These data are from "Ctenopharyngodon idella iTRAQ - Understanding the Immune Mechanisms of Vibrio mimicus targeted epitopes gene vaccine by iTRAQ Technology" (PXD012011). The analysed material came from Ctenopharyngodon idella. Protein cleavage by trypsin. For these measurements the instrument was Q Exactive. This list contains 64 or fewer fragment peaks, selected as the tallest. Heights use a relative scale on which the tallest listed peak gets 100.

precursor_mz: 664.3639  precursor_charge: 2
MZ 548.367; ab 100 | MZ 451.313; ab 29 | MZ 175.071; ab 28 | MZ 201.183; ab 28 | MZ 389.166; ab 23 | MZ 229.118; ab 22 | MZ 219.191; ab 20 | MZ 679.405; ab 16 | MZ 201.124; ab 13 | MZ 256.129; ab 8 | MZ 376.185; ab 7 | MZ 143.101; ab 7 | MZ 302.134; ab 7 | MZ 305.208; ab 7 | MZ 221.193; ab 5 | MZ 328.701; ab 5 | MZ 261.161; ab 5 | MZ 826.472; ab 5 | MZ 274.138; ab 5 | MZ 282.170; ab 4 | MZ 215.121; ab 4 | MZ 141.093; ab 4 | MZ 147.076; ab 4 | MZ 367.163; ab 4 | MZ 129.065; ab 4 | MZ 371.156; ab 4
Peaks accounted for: 147.076 -> a2, 175.071 -> b2, 201.124 -> internal DL-CO, 229.118 -> internal DL, 256.129 -> b3-H2O, 274.138 -> b3, 302.134 -> internal SVD, 305.208 -> whole tag, 371.156 -> b4-H2O, 376.185 -> internal DLF, 389.166 -> b4, 451.313 -> y1, 548.367 -> y2, 679.405 -> y3, 826.472 -> y4
Likeliest peptide: SSVDLFMPK[iTRAQ8plex]
Match probability: 0.99
Formula: C53[13C]7H98N13[15N]O17S | Calculated monoisotopic mass: 1326.7160 Da | Intensity explained: 75%